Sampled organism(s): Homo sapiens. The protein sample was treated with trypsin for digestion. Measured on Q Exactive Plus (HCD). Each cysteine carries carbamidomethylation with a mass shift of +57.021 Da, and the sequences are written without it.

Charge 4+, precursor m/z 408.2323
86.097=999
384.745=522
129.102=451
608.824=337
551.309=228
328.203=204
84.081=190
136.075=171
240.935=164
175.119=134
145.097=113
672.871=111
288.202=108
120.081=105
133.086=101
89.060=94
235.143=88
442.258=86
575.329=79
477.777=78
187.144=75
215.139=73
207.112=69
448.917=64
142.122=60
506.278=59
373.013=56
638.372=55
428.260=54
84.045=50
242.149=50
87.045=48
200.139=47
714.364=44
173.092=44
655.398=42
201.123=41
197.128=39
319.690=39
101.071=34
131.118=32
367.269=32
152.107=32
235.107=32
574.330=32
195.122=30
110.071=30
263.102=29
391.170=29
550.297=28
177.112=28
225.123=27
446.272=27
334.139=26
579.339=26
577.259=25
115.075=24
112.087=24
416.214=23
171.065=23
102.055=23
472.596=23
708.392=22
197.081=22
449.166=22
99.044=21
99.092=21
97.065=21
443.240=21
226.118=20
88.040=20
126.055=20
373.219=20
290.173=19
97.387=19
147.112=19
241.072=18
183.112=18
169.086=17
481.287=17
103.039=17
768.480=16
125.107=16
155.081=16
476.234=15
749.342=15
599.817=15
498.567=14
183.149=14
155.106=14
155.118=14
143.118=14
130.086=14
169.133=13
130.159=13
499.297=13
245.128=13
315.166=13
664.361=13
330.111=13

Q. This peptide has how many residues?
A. A total of 14 residues.

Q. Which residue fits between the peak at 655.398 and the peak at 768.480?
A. The two peaks differ by 113.082; this matches leucine or isoleucine (L/I), residue mass 113.084.

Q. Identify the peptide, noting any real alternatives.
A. LTAKDFADIPNLRR
Chance of being right: 99%

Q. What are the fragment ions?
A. 84.081 (imm. K-NH3) | 86.097 (imm. L/I) | 88.040 (imm. D) | 112.087 (imm. R-NH3) | 120.081 (imm. F) | 145.097 (internal TA-CO) | 155.081 (internal TA-H2O) | 173.092 (internal TA) | 175.119 (y1) | 187.144 (a2) | 197.128 (b2-H2O) | 200.139 (internal AK) | 215.139 (b2) | 235.107 (internal DF-CO) | 263.102 (internal DF) | 315.166 (internal AKD) | 319.690 (y5-NH3²⁺) | 328.203 (y5²⁺) | 334.139 (internal DFA) | 384.745 (y6²⁺) | 416.214 (internal TAKD) | 442.258 (y7²⁺) | 448.917 (y11³⁺) | 449.166 (internal DFAD) | 472.596 (y12³⁺) | 477.777 (y8²⁺) | 481.287 (internal PNLR) | 506.278 (y13³⁺) | 551.309 (y9²⁺) | 599.817 (y10-H2O²⁺) | 608.824 (y10²⁺) | 638.372 (y5-NH3) | 655.398 (y5) | 664.361 (y11-NH3²⁺) | 672.871 (y11²⁺) | 708.392 (y12²⁺) | 768.480 (y6)